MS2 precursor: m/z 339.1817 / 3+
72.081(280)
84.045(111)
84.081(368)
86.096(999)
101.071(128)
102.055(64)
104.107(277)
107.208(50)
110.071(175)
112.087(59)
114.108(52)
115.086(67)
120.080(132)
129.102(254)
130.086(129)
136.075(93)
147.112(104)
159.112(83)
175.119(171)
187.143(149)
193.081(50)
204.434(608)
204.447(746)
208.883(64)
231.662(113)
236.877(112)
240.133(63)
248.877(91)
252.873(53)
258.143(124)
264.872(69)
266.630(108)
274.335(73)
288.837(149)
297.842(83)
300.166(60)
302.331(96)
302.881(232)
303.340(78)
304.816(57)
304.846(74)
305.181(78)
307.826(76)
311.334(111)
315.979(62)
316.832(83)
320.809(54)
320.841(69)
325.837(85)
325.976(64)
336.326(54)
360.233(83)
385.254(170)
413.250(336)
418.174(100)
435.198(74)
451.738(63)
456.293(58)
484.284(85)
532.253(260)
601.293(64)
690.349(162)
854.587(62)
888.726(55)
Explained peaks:
y1	147.112
y3	435.198
y4	532.253
y4++	266.630
b2	300.166
b3	413.250
b4	484.284
y1-H2O	129.102
y1-NH3	130.086
y2-NH3	258.143
y3-NH3	418.174
a3	385.254
a4	456.293
imm Q-NH3	84.045
imm K-NH3	84.081
imm L/I	86.096
imm Q	101.071
imm R-NH3	112.087
Sequence: (+42.01)-RTIAPC(+57.02)QK
Certainty: moderate
Neutral mass: 1014.523 Da

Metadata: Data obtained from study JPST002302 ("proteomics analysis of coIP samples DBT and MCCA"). The sample was sourced from Mus musculus. Sample conditions: genotype: wild type; treatment: anti-DBT antibody pull-down. Peptides were generated by digestion with trypsin. The mass spectrometer used was Q Exactive, with HCD as the fragmentation method.